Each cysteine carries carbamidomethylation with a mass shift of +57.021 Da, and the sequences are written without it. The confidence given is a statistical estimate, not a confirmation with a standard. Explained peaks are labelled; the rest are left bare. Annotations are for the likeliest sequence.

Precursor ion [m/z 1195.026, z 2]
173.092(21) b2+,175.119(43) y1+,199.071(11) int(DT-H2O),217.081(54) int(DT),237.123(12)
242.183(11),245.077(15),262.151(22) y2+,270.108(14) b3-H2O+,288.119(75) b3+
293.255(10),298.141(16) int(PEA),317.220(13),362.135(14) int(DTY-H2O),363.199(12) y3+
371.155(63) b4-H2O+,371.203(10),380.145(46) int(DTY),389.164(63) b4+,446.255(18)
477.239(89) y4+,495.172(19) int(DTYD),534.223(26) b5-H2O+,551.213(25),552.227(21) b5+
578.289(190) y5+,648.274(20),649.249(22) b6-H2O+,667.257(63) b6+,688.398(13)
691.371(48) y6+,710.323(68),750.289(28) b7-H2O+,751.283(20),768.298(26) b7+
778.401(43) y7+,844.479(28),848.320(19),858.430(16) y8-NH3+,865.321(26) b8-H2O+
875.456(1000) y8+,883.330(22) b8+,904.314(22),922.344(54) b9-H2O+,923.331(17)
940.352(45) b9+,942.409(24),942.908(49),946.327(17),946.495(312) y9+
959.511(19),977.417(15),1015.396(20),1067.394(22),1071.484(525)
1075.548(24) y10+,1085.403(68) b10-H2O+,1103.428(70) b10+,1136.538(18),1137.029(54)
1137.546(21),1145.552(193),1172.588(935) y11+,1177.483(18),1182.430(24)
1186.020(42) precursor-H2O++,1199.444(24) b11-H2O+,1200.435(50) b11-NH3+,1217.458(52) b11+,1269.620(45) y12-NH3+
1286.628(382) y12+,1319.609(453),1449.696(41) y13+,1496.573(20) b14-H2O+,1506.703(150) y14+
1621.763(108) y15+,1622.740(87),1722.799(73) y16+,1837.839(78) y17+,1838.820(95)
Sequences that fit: {"TADTYDTDGYNPEAPSITNTSR": "99%"}
Modified residues: none
Protein match: RNA-binding protein 26 (RBM26, Q5T8P6)
Species: Homo sapiens
Order not fixed by the main ion series: T1-A2

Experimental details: In terms of species, the sample is from Homo sapiens. The sample: strain: K562; treatment: none (nuclear proteome); extract: nuclear extract, FASP digest; method: label-free, SAX fractionation; fraction: SAX pH 3. MS/MS fragmentation: HCD.